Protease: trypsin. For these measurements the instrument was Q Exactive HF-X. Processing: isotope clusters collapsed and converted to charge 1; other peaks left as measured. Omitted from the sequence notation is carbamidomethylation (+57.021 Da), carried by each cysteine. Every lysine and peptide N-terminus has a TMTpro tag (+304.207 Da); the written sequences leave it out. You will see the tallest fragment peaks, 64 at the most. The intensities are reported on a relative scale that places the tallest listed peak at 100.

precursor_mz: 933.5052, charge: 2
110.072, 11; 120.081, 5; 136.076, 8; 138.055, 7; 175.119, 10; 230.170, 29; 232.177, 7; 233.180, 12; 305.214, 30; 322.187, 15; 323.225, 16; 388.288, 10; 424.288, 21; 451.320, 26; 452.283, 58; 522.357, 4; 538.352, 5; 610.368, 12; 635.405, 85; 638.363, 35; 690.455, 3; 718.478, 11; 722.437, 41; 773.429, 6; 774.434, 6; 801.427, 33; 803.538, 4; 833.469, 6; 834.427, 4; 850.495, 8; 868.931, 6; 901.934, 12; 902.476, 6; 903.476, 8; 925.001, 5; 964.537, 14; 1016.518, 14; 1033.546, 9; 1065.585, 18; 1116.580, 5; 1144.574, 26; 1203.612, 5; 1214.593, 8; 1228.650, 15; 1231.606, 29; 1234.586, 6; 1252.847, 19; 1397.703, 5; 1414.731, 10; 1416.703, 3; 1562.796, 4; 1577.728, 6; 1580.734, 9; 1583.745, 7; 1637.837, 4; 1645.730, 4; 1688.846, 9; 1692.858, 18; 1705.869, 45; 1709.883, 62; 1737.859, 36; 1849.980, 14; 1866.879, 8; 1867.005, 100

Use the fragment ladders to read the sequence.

The precursor appears at m/z 933.5052 with charge 2+; its neutral mass is 1864.996 Da.

Here is the y series, read from the C-terminus and starting from water plus a proton (19.018):
y1 451.320: +432.302 = K(+304.21)
y2 538.352: +87.032 = S
y3 635.405: +97.053 = P
y4 722.437: +87.032 = S
y5 850.495: +128.058 = Q
y6 964.537: +114.042 = N
y7 1065.585: +101.048 = T
y8 1228.650: +163.065 = Y
y9 1414.731: +186.081 = W
Interval from the last y ion to the full peptide (MH+): 451.27 = F with the terminal +304.21

Take a proton (1.007) as the start and read the b series from the N-terminus:
b1 452.283: +451.276 = F with the terminal +304.21
b2 638.363: +186.080 = W
b3 801.427: +163.064 = Y
b4 902.476: +101.049 = T
b5 1016.518: +114.042 = N
b6 1144.574: +128.056 = Q
b7 1231.606: +87.032 = S
Subtract the last b ion from the whole peptide (MH+, less water): 616.39 = a stretch of undetermined residues

Peptide: FWYTNQSPSK | calculated mass: 1864.997 Da.

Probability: 99%
Explained peaks: imm. F at 120.08; imm. Y at 136.08; intact tag at 305.21; a1 at 424.29; y1 at 451.32; b1 at 452.28; y2 at 538.35; a2 at 610.37; y3 at 635.41; b2 at 638.36; y4 at 722.44; a3 at 773.43; b3 at 801.43; y5-NH3 at 833.47; y5 at 850.50; b4 at 902.48; precursor-NH3²⁺ at 925.00; y6 at 964.54; b5 at 1016.52; y7 at 1065.59; a6 at 1116.58; b6 at 1144.57; a7 at 1203.61; y8 at 1228.65; b7 at 1231.61; y9 at 1414.73